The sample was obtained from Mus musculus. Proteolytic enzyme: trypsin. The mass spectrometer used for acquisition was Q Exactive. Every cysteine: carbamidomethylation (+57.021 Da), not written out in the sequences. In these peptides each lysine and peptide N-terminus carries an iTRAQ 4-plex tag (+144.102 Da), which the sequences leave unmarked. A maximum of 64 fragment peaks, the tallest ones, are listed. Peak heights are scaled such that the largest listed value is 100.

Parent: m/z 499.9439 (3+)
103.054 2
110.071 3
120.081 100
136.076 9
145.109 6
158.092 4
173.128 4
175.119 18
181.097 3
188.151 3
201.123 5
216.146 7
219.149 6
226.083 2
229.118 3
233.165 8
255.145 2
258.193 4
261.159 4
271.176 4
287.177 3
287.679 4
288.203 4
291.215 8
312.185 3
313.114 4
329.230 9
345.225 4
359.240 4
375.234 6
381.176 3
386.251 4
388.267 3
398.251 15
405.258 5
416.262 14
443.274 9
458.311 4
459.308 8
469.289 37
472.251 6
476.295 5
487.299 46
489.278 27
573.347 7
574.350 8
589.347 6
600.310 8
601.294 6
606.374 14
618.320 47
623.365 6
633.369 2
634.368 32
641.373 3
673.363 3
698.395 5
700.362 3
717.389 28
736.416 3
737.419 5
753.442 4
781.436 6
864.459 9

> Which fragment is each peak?
y1 +R (175.119) | y2 +L (288.203) | y3 +S (375.234) | y4 +N (489.278) | y5 +E (618.320) | y6 +V (717.389) | y7 +F (864.459) | b1 +A (216.146) | b2 +L (329.230) | b3 +S (416.262) | b4 +A (487.299) | b5 +F (634.368) | b6 +F (781.436) | y1-NH3 (158.092) | y2-NH3 (271.176) | y4-NH3 (472.251) | y5-H2O (600.310) | y5-NH3 (601.294) | y6-NH3 (700.362) | b3-H2O (398.251) | b4-H2O (469.289) | a1 (188.151) | a3 (388.267) | a4 (459.308) | a5 (606.374) | a6 (753.442) | internal LS-CO (173.128) | internal LS (201.123) | internal VE (229.118) | F immonium (120.081) | tag ion (145.109)

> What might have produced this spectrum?
ALSAFFVENSLR
Certainty: 0.99

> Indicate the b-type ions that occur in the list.
b1, b2, b3, b4, b5 and b6.